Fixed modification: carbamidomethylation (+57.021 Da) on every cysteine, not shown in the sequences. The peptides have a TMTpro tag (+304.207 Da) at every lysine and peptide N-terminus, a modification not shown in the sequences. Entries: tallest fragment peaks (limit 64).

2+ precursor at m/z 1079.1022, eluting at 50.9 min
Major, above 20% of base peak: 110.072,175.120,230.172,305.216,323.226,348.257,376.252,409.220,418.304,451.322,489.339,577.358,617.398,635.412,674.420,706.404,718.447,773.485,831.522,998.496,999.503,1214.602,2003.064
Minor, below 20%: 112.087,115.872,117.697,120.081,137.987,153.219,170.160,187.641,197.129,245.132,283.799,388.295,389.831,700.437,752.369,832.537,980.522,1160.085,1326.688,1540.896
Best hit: ALQTILSQPVTYEAYR
Posterior probability: 99%
Mods: only the fixed ones
Chemical formula: C92[13C]7H158N22[15N]2O29
Calculated mass: 2156.1802 Da
Precursor mass error: +4.5 ppm
Share of listed intensity explained: 45%
Source protein: Bcl-2-like protein 13 (Bcl2l13, P59017)
Order taken from the database: L6-Q8, P9-E13, A14-Y15
Fragment matches:
112.087 imm. R-NH3
175.120 y1
305.216 intact tag
348.257 a1
376.252 b1
409.220 y3
489.339 b2
617.398 b3
700.437 b4-H2O
718.447 b4
831.522 b5
998.496 y8
999.503 y8 M+1
1326.688 y11

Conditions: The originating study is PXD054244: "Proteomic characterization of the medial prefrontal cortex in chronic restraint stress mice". In terms of species, the sample is from Mus musculus. Recorded for this sample: material: medial prefrontal cortex. Digestion protease: trypsin. Note that the instrument was Orbitrap Fusion Lumos.